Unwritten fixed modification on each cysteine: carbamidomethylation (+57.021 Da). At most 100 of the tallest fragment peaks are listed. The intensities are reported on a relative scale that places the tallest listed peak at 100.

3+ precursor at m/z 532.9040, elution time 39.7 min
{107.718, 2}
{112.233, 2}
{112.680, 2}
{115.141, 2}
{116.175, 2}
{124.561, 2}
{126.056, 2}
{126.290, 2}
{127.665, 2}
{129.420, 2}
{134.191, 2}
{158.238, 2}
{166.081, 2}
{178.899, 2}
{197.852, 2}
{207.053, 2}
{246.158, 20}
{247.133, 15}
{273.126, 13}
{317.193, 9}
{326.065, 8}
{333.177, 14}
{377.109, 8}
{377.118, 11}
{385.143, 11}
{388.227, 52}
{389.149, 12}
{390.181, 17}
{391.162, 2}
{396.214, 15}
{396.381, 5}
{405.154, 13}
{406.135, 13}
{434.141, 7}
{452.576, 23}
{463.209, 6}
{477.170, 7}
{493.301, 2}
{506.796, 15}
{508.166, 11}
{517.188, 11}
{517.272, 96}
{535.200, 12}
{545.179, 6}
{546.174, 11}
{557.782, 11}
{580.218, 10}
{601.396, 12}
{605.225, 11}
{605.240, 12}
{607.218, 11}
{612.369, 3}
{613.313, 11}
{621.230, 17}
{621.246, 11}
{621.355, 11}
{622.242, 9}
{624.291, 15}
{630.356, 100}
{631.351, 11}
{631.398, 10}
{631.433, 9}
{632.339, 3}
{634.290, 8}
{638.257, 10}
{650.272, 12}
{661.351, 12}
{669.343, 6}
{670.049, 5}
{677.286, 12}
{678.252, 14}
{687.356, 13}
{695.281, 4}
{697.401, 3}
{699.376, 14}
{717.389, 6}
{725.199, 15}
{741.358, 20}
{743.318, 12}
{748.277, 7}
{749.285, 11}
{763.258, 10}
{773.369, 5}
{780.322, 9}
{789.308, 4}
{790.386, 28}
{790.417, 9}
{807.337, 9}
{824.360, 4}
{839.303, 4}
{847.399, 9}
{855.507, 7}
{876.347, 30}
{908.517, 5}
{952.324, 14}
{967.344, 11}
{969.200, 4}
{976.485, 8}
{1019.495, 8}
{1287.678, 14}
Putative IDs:
- MLCDTWCIEAAAR - 0.99
Modified residues: only the fixed ones
Matched intensity: 34%
Backbone bonds with an ion: 8 of 12
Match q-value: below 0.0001
Protein match: Very long-chain specific acyl-CoA dehydrogenase, mitochondrial (ACADVL, P49748)
Residues: 601-613
Species: Homo sapiens
Fragment ions: 630.356 (y6), 517.272 (y5), 388.227 (y4), 790.386 (y7), 246.158 (y2), 621.230 (b5), 405.154 (b3), 389.149 (int(LCD)), 967.344 (b7), 317.193 (y3), 976.485 (y8), 773.369 (y7-NH3), 789.308 (b6-H2O)

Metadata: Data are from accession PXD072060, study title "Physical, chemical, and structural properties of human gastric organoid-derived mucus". Organisms in this study: Homo sapiens and Sus scrofa domesticus. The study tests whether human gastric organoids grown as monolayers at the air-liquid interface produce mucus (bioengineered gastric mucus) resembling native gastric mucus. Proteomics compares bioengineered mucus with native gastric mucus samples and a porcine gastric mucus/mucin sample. Digest: trypsin. Instrument | Bruker Daltonics timsTOF series.